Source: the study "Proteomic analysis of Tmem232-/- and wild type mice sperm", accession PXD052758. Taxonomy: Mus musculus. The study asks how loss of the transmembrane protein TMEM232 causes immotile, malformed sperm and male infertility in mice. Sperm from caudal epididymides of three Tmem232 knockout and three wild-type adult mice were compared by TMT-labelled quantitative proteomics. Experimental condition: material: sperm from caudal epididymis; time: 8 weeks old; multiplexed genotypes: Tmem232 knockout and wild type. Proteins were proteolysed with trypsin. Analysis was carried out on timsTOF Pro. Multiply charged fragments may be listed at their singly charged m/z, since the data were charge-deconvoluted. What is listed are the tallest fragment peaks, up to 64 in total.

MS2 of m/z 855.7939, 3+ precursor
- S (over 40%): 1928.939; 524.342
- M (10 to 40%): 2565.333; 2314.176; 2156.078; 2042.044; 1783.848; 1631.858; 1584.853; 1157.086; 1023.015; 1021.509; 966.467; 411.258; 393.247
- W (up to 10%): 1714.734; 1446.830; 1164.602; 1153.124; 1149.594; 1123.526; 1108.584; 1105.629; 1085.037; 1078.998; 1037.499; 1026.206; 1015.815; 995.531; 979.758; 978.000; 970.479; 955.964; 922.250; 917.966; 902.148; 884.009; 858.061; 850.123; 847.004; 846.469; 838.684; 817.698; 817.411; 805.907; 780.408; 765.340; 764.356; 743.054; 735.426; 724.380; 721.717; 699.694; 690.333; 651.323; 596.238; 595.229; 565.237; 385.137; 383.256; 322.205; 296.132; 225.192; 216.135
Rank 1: [+26.0157]-LLSALLPAEHC[+57.0215]GIHTGSLFFIDK, probability 40%
Peaks accounted for:
296.13 internal HTG
393.25 b4-H2O
411.26 b4
524.34 b5
595.23 internal PAEHC[+57.0215]
955.96 y17-H2O++
1021.51 y18++
1157.09 y21++
1164.60 y10
1928.94 y17
2565.33 parent